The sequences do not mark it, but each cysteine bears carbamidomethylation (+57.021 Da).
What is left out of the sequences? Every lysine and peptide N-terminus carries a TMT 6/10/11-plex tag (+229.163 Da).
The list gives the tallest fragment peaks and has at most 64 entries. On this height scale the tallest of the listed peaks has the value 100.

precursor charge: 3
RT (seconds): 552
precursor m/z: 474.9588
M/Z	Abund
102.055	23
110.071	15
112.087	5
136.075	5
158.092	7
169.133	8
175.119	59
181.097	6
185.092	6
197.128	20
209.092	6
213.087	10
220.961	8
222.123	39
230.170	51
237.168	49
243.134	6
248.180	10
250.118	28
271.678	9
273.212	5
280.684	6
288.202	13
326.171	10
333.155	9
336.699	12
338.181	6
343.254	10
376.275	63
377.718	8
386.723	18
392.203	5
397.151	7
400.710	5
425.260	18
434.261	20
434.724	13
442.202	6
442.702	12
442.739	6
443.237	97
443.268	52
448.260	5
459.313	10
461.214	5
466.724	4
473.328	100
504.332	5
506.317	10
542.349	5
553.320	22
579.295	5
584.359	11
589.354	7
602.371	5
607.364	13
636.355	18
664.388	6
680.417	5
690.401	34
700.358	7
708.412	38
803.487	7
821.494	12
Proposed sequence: LYTTLEPK, probability 99%
PTMs: only the fixed ones | Elemental formula: C61[13C]8H113N11[15N]2O18 | Error: +0.7 ppm | Explained intensity: 40% | From protein: Molybdate ABC transporter substrate-binding protein (modA, A0A6P1ZHP4) | Protein positions: 159-166 | Species: Oceanidesulfovibrio marinus | Neutral mass: 1421.855 Da | Stretches of unproven order: none
What each peak is:
mz,ion
376.275,y1
473.328,y2
237.168,y2++
602.371,y3
343.254,b1
506.317,b2
607.364,b3
708.412,b4
821.494,b5
584.359,y3-H2O
589.354,b3-H2O
690.401,b4-H2O
803.487,b5-H2O
680.417,a4
102.055,immonium E
136.075,immonium Y
230.170,cleaved tag

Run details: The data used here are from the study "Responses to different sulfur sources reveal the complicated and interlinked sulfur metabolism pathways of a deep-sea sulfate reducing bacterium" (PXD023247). Sample species: Oceanidesulfovibrio marinus. Recorded for this sample: run type: fraction series; strain: CS1; material: cells. The proteins were cleaved with trypsin. Mass spectrometer: Q Exactive Plus. Fragmentation method: HCD.